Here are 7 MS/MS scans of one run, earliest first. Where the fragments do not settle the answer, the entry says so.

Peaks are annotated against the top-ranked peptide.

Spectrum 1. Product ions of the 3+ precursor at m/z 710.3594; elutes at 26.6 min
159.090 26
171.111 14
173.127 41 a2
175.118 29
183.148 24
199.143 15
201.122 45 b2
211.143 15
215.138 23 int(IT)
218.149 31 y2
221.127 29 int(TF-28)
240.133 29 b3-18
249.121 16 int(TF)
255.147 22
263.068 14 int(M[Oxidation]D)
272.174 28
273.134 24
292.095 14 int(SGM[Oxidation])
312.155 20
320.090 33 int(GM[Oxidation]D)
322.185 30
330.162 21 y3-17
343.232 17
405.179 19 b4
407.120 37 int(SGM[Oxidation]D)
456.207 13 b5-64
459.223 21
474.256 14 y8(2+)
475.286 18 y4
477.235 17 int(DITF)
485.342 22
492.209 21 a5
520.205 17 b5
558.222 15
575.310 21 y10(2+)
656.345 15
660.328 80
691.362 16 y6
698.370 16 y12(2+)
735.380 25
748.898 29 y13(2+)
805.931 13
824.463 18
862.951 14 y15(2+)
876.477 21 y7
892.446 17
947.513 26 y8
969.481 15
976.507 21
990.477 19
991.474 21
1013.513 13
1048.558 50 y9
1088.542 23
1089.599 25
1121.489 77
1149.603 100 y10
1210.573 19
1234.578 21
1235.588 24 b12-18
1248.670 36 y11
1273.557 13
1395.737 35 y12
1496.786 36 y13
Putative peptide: ISGM[Oxidation]DITFVTTAK[Carbamidomethyl]TDKEAK, 75%; alternatively other, 25%
Precursor neutral mass: 2128.056 Da

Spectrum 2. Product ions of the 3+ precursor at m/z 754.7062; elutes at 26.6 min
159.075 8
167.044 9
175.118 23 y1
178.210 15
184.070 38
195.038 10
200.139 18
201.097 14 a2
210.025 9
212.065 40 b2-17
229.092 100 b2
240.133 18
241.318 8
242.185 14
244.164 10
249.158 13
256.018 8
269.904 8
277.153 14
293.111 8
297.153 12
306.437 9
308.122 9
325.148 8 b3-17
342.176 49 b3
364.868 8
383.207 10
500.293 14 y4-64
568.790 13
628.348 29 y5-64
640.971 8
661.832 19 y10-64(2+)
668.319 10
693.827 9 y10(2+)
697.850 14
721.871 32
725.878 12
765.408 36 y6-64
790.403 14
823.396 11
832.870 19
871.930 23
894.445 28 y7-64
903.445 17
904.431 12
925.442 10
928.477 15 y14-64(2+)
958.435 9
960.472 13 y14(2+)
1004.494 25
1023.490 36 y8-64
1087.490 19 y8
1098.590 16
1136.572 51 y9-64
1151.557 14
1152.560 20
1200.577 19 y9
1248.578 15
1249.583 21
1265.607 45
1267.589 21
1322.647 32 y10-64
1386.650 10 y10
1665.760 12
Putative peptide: NNILYEKWLEEHQNKM[Oxidation]R at M+1, 85%; alternatively NNILYEKWLEEH[Oxidation]QNKMR at M+1, 5%
Protein's organism: Flavobacterium johnsoniae
Precursor neutral mass: 2261.097 Da (M+1 peak)

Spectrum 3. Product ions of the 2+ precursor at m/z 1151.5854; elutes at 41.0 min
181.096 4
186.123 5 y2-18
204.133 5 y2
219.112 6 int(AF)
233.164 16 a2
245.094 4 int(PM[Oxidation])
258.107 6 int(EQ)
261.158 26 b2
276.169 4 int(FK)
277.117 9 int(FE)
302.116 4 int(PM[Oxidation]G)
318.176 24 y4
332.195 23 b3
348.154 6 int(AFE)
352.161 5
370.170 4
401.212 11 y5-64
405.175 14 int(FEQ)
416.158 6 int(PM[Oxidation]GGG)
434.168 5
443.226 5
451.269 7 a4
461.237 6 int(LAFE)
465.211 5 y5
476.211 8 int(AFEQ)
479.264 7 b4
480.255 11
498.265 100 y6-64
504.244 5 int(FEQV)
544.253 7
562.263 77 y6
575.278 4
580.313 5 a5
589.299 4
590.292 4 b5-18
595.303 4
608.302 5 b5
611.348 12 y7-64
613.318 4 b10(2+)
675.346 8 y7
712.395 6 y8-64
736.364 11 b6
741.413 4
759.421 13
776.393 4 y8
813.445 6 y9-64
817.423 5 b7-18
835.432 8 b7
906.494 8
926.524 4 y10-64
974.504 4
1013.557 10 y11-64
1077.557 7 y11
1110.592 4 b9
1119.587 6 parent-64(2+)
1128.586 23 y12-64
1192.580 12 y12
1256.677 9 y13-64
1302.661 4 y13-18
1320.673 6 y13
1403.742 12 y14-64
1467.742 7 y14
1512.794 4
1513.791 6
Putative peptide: FLAFEQVFKN[Deamidated]SLTTLPM[Oxidation]GGGK, 98%
Protein's organism: Flavobacterium johnsoniae
Precursor neutral mass: 2301.156 Da

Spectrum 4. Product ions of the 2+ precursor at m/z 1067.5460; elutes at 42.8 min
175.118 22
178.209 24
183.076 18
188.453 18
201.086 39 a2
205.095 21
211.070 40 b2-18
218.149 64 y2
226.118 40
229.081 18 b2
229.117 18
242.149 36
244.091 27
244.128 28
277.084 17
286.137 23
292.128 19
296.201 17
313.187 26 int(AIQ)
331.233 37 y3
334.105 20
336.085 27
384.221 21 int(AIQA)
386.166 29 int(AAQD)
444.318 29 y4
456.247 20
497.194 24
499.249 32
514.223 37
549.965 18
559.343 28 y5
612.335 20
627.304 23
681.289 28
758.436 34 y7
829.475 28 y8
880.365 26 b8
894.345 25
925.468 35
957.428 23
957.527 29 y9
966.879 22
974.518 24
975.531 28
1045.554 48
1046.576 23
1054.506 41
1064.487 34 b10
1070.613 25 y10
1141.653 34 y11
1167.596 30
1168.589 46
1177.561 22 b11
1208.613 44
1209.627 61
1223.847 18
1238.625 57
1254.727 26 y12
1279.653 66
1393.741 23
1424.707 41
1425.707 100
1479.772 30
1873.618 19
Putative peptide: [Acetyl]-DADKGTSYLAIQAAQDLIAK, 20%; alternatively DADK[Acetyl]GTSYLAIQAAQDLIAK, 5%; alternatively other, 75%
Precursor neutral mass: 2133.077 Da

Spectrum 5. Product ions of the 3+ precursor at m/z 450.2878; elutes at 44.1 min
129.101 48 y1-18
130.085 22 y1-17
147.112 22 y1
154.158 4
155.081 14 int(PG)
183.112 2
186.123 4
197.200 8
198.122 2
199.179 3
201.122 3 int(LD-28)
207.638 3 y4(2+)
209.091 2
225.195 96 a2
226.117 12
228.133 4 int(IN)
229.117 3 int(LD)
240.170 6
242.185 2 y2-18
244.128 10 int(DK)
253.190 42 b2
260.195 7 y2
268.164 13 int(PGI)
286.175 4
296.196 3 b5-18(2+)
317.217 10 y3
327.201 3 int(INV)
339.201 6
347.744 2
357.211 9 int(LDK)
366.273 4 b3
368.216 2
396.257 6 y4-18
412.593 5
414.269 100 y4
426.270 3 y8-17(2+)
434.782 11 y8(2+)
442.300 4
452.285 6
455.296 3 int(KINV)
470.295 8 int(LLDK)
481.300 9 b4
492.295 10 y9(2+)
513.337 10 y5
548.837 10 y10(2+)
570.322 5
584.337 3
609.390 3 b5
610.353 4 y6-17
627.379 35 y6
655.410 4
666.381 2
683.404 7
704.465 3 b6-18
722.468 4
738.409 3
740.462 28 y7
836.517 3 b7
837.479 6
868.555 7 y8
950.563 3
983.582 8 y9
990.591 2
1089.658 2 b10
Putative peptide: [Delta:H(2)C(2)]-ILLDKINVPGIK, 85%; alternatively other, 15%
Protein's organism: Flavobacterium johnsoniae
Precursor neutral mass: 1347.842 Da

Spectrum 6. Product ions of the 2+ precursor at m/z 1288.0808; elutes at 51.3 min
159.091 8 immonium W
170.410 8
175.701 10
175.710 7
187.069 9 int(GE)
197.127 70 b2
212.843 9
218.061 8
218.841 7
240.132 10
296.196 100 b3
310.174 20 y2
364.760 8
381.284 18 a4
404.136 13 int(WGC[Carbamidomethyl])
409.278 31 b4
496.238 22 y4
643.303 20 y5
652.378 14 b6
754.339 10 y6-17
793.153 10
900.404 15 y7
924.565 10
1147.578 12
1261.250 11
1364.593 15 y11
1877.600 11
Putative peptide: [Delta:H(2)C(2)]-IGVIWGC[Carbamidomethyl]GDGGISTFEEQFGEYK, 40%; alternatively other, 60%
Precursor neutral mass: 2574.147 Da

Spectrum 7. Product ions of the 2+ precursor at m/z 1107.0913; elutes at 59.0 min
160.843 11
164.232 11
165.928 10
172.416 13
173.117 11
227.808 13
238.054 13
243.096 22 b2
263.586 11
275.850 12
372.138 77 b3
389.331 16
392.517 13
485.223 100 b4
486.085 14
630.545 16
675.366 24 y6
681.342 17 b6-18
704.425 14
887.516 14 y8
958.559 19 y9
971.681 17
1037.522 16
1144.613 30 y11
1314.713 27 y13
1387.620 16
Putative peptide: [Delta:H(2)C(2)]-TDELLTSLGIGEALVTALNEK, 40%; alternatively other, 60%
Precursor neutral mass: 2212.168 Da

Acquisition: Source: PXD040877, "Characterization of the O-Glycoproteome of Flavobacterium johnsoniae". The sample material stems from Flavobacterium johnsoniae UW101. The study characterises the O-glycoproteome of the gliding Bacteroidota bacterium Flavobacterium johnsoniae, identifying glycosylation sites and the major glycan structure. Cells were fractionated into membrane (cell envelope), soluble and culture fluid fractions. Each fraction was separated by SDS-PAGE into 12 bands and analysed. Sample conditions: strain: UW101; material: soluble fraction; extract: SDS-PAGE gel bands, trypsin digest. The enzyme used for digestion was trypsin. The mass spectrometer was Orbitrap Fusion Lumos.